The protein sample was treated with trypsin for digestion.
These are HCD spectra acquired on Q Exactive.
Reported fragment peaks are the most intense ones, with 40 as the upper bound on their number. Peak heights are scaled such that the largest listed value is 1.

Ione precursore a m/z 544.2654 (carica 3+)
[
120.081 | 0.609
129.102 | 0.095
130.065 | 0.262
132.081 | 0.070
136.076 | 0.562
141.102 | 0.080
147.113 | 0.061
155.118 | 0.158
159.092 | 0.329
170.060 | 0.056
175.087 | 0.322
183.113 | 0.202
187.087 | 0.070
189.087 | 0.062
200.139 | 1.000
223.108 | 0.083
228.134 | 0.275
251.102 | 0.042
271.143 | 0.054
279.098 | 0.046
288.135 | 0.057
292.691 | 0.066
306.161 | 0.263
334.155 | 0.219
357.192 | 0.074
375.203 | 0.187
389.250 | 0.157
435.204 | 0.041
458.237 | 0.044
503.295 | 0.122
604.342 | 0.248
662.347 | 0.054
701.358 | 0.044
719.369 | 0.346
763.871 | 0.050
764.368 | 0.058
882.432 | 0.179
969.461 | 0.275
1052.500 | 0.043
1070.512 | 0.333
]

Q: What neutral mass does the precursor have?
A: The neutral mass is 1629.774 Da, from (m/z − 1.00728) × 3.

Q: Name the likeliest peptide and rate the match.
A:
#1 NLFWTSYDTNK(gg)K [confident]

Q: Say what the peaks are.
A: 147.113 (y_1 +K) | 389.250 (y_2 +K(gg)) | 503.295 (y_3 +N) | 604.342 (y_4 +T) | 719.369 (y_5 +D) | 882.432 (y_6 +Y) | 969.461 (y_7 +S) | 1070.512 (y_8 +T) | 228.134 (b_2 +NL) | 375.203 (b_3 +F) | 129.102 (y_1-H2O) | 701.358 (y_5-H2O) | 1052.500 (y_8-H2O) | 357.192 (b_3-H2O) | 200.139 (a_2) | 189.087 (int TS) | 223.108 (int SY-CO) | 251.102 (int SY) | 279.098 (int YD) | 288.135 (int WT) | 306.161 (int FW-CO) | 334.155 (int FW) | 435.204 (int FWT) | 458.237 (int TNK(gg)) | 120.081 (imm. F) | 136.076 (imm. Y) | 159.092 (imm. W)

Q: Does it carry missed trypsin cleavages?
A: None present.

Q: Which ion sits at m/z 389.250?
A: m/z: 389.250 | Ion: y_2 | Description: the last 2 residues (KK), charge 1+

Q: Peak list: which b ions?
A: b2 and b3.